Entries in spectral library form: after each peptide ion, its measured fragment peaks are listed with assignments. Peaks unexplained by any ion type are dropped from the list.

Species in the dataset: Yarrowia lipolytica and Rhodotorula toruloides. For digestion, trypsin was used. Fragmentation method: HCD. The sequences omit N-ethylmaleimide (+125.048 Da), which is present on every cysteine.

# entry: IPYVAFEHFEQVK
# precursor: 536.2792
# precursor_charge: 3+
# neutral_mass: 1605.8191
1) (110.070,0.04) = imm H
2) (120.079,0.04) = imm F
3) (129.101,0.03) = y(1)-H2O
4) (130.085,0.02) = y(1)-NH3
5) (136.075,0.04) = imm Y
6) (147.111,0.05) = y(1)
7) (183.148,0.06) = a(2)
8) (211.143,0.04) = b(2)
9) (246.179,0.02) = y(2)
10) (360.190,0.06) = internal-PYV
11) (394.205,0.04) = y(6)²⁺
12) (431.228,0.03) = internal-PYVA
13) (498.584,1.00) = y(12)³⁺
14) (532.263,0.03) = y(8)²⁺
15) (567.781,0.15) = y(9)²⁺
16) (617.315,0.29) = y(10)²⁺
17) (650.349,0.07) = y(5)
18) (698.847,0.40) = y(11)²⁺
19) (707.339,0.02) = internal-PYVAFE
20) (747.373,0.44) = y(12)²⁺
21) (787.412,0.08) = y(6)
22) (916.450,0.06) = y(7)
23) (1063.517,0.06) = y(8)
24) (1134.555,0.10) = y(9)
25) (1233.628,0.03) = y(10)
Confidence: near certain, 99%

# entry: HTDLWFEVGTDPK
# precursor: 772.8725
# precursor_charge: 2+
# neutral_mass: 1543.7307
1) (110.071,0.31) = imm H
2) (120.081,0.03) = imm F
3) (129.102,0.09) = y(1)-H2O
4) (130.086,0.02) = y(1)-NH3
5) (147.112,0.08) = y(1)
6) (159.092,0.03) = imm W
7) (211.118,0.04) = a(2)
8) (226.155,0.11) = y(2)-H2O
9) (239.114,0.19) = b(2)
10) (244.165,1.00) = y(2)
11) (354.142,0.08) = b(3)
12) (359.195,0.02) = y(3)
13) (373.170,0.03) = internal-VGTD
14) (439.229,0.03) = a(4)
15) (449.215,0.03) = b(4)-H2O
16) (463.197,0.02) = internal-WFE
17) (467.226,0.11) = b(4)
18) (517.262,0.07) = y(5)
19) (616.329,0.07) = y(6)
20) (625.310,0.04) = a(5)
21) (635.296,0.03) = b(5)-H2O
22) (653.305,0.11) = b(5)
23) (745.370,0.06) = y(7)
24) (763.868,0.47) = prec-H2O²⁺
25) (782.365,0.02) = b(6)-H2O
26) (800.375,0.08) = b(6)
27) (892.439,0.13) = y(8)
28) (911.404,0.04) = b(7)-H2O
29) (929.415,0.13) = b(7)
30) (1010.471,0.04) = b(8)-H2O
31) (1028.483,0.13) = b(8)
32) (1078.516,0.13) = y(9)
33) (1085.507,0.04) = b(9)
34) (1186.559,0.02) = b(10)
35) (1191.604,0.06) = y(10)
36) (1283.574,0.21) = b(11)-H2O
37) (1301.579,0.50) = b(11)
38) (1306.629,0.21) = y(11)
39) (1407.677,0.14) = y(12)
Confidence: near certain, 99%